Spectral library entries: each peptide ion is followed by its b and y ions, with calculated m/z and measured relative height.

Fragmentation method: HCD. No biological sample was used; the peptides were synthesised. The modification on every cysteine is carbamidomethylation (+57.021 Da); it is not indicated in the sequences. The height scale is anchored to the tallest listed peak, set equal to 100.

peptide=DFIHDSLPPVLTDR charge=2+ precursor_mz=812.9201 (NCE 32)
175.1190 (15) [y1+];
263.1026 (15) [b2+];
290.1459 (2) [y2+];
376.1867 (2) [b3+];
391.1936 (3) [y3+];
399.2294 (1) [y7++];
463.2243 (1) [b8++];
504.2776 (5) [y4+];
511.7507 (1) [b9++];
513.2456 (13) [b4+];
603.3461 (1) [y5+];
625.3304 (38) [y11++];
628.2725 (16) [b5+];
681.8724 (3) [y12++];
700.3988 (8) [y6+];
715.3046 (17) [b6+];
755.4066 (2) [y13++];
797.4516 (100) [y7+];
828.3887 (10) [b7+];
910.5356 (11) [y8+];
925.4414 (1) [b8+];
997.5677 (32) [y9+];
1112.5946 (38) [y10+];
1121.5626 (1) [b10+];
1234.6466 (1) [b11+];
1249.6536 (15) [y11+];
1362.7375 (1) [y12+];
1450.7213 (1) [b13+]

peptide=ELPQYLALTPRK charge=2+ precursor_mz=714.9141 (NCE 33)
147.1128 (1) [y1+];
243.1339 (5) [b2+];
303.2139 (1) [y2+];
340.1867 (1) [b3+];
343.2214 (1) [y6++];
399.7634 (1) [y7++];
400.2667 (12) [y3+];
468.2453 (1) [b4+];
481.2951 (2) [y8++];
501.3144 (18) [y4+];
545.3244 (5) [y9++];
593.8508 (100) [y10++];
614.3984 (18) [y5+];
631.3086 (3) [b5+];
641.8613 (1) [b11++];
650.3928 (3) [y11++];
685.4355 (38) [y6+];
744.3926 (1) [b6+];
798.5196 (30) [y7+];
815.4298 (2) [b7+];
928.5139 (1) [b8+];
961.5829 (39) [y8+];
1029.5615 (1) [b9+];
1089.6415 (8) [y9+];
1186.6942 (19) [y10+]

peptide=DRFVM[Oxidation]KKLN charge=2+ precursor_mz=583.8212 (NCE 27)
133.0608 (9) [y1+];
246.1448 (10) [y2+];
272.1353 (2) [b2+];
374.2398 (10) [y3+];
397.2049 (1) [b6++];
419.2037 (1) [b3+];
461.2524 (50) [b7++];
502.3347 (2) [y4+];
517.7944 (100) [b8++];
526.3077 (25) [y8++];
665.3076 (5) [b5+];
793.4025 (10) [b6+];
895.5070 (3) [y7+];
921.4975 (9) [b7+]

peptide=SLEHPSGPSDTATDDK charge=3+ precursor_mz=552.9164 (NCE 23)
147.1128 (5) [y1+];
189.0870 (5) [y3++];
201.1234 (44) [b2+];
262.1397 (30) [y2+];
325.6532 (25) [y6++];
326.1585 (10) [b6++];
330.1660 (5) [b3+];
354.6692 (3) [b7++];
377.1667 (11) [y3+];
383.1667 (14) [y7++];
403.1956 (14) [b8++];
446.7116 (27) [b9++];
467.2249 (18) [b4+];
475.2091 (24) [y9++];
478.2144 (65) [y4+];
503.7198 (10) [y10++];
504.2251 (61) [b10++];
549.2515 (89) [y5+];
554.7489 (65) [b11++];
590.2675 (15) [b12++];
595.7622 (20) [y12++];
650.2991 (54) [y6+];
651.3097 (23) [b6+];
664.2917 (9) [y13++];
708.3311 (52) [b7+];
728.8130 (100) [y14++];
765.3261 (43) [y7+];
785.3550 (10) [y15++];
852.3582 (31) [y8+];
892.4159 (11) [b9+];
1007.4429 (16) [b10+];
1190.5172 (3) [y12+]

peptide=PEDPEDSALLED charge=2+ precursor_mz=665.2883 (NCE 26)
134.0448 (8) [y1+];
227.1026 (3) [b2+];
263.0874 (28) [y2+];
342.1296 (16) [b3+];
376.1714 (18) [y3+];
489.2555 (5) [y4+];
560.2926 (2) [y5+];
568.2249 (9) [b5+];
683.2519 (17) [b6+];
770.2839 (10) [b7+];
841.3210 (62) [b8+];
954.4051 (100) [b9+];
1067.4891 (30) [b10+]

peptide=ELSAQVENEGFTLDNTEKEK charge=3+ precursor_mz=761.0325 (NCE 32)
147.1128 (38) [y1+];
243.1339 (61) [b2+];
276.1554 (34) [y2+];
330.1660 (36) [b3+];
404.2504 (24) [y3+];
641.3197 (32) [y11++];
748.3835 (49) [y6+];
762.8625 (54) [y13++];
827.3837 (73) [y14++];
863.4105 (84) [y7+];
876.9180 (84) [y15++];
940.9473 (31) [y16++];
976.4946 (82) [y8+];
1019.9818 (45) [y18++];
1077.5422 (100) [y9+];
1281.6321 (89) [y11+];
1524.7177 (25) [y13+]

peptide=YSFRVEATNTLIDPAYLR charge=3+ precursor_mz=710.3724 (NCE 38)
175.1190 (25) [y1+];
251.1026 (3) [b2+];
288.2030 (5) [y2+];
310.1818 (8) [y5++];
522.3035 (4) [y4+];
554.2722 (4) [b4+];
619.3562 (100) [y5+];
734.3832 (17) [y6+];
782.3832 (9) [b6+];
847.4672 (16) [y7+];
853.4203 (7) [b7+];
954.4680 (10) [b8+];
960.5513 (7) [y8+];
1068.5109 (10) [b9+];
1169.5586 (8) [b10+]

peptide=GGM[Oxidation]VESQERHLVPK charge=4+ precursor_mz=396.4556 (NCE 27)
115.0502 (16) [b2+];
147.1128 (18) [y1+];
244.1656 (100) [y2+];
250.4975 (3) [y6+++];
262.0856 (23) [b3+];
343.2340 (9) [y3+];
365.2086 (9) [y9+++];
408.2228 (21) [y10+++];
439.7640 (3) [y7++];
441.2456 (59) [y11+++];
490.2574 (18) [y12+++];
547.3093 (50) [y9++];
564.2485 (9) [b10++];
611.8306 (68) [y10++];
620.7906 (4) [b11++];
661.3647 (12) [y11++]

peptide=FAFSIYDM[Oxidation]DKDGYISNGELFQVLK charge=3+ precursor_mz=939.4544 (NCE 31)
147.1128 (36) [y1+];
219.1128 (100) [b2+];
244.1656 (22) [y4++];
260.1969 (30) [y2+];
359.2653 (21) [y3+];
366.1812 (21) [b3+];
453.2133 (32) [b4+];
487.3239 (24) [y4+];
566.2973 (12) [b5+];
634.3923 (36) [y5+];
747.4763 (28) [y6+];
933.5404 (48) [y8+];
1047.5834 (29) [y9+];
1126.0330 (28) [y19++];
1134.6154 (83) [y10+];
1247.6995 (20) [y11+]